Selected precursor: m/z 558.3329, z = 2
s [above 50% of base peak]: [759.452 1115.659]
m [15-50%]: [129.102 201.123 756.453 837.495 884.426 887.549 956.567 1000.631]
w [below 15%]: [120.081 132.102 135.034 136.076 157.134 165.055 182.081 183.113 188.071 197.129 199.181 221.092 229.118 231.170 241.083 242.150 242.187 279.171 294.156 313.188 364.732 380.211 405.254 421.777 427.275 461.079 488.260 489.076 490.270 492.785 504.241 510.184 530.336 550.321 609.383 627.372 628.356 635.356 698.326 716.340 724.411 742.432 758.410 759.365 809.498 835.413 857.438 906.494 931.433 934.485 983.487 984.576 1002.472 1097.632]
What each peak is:
| m/z | ion |
|---|---|
| 132.102 | y1 +L |
| 279.171 | y2 +F |
| 759.452 | y6 |
| 887.549 | y7 +K |
| 1000.631 | y8 +L |
| 229.118 | b2 +DL |
| 724.411 | b6 |
| 837.495 | b7 +I |
| 492.785 | b8^2+ +F |
| 742.432 | y6-NH3 |
| 201.123 | a2 |
| 809.498 | a7 |
| 1115.659 | parent |
| 242.187 | int. LK |
| 628.356 | int. PRNIF |
| 120.081 | imm. F |
Proposed peptides:
1. DLKPRNIFL 99%
Mods: none
Molecular formula: C52H86N14O13
Precursor mass error: +1.2 ppm
Share of listed intensity explained: 59%
Bonds covered: 6 of 8
Protein: Eukaryotic translation initiation factor 2-alpha kinase 1 (EIF2AK1, Q9BQI3)
Neutral mass: 1114.651 Da
Order not fixed by the main ion series: P4-N6

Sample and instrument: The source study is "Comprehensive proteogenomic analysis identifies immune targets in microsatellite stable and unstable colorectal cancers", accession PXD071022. The material is from Homo sapiens. Sample details: material: primary tumor tissue (colon); clinical group: colorectal signet ring cell carcinoma; extract: HLA class I peptides (W6/32 immunoprecipitation). Protease: none. Measurements were performed with Orbitrap Ascend as the instrument.